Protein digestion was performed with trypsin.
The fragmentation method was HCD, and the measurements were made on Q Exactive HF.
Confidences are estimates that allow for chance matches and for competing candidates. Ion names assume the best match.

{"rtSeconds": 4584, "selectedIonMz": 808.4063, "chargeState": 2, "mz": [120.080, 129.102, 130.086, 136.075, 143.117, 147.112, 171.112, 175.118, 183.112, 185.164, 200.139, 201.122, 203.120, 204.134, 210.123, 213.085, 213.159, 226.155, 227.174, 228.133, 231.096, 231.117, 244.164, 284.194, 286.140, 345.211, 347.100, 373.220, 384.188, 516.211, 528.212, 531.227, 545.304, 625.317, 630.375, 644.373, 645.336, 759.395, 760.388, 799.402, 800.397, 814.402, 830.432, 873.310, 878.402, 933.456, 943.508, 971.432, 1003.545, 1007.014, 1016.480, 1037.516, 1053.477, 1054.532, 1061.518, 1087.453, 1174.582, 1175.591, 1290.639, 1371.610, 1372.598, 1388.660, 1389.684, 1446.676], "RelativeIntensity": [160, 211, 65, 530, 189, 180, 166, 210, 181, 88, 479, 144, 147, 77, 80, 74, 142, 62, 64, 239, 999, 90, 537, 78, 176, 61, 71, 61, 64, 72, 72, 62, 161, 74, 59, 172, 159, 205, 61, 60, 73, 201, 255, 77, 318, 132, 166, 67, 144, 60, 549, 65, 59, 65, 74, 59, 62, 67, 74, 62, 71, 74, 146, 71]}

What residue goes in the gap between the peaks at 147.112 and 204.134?
Gap 57.022: glycine (G), residue mass 57.021.

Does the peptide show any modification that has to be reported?
None to report.

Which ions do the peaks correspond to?
y1 147.11 | y2 204.13 | y5 545.30 | y6 644.37 | y7 759.40 | y8 830.43 | y9 943.51 | y11 1174.58 | b2 228.13 | y1-H2O 129.10 | y1-NH3 130.09 | b2-H2O 210.12 | b5-NH3 528.21 | a2 200.14 | prec-H2O++ 799.40 | int ADV 286.14 | int DCQ 347.10 | y11 iso1 1175.59

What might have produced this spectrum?
QVVDCQLADVNNIGK, 0.99

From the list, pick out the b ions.
b2.

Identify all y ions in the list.
y1, y2, y5, y6, y7, y8, y9 and y11.

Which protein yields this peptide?
Cytosol aminopeptidase (LAP3, P28838), residues 441 to 455.

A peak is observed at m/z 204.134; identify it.
m/z 204.134 is assigned as y2, that is, the last 2 residues (GK), charge 1+.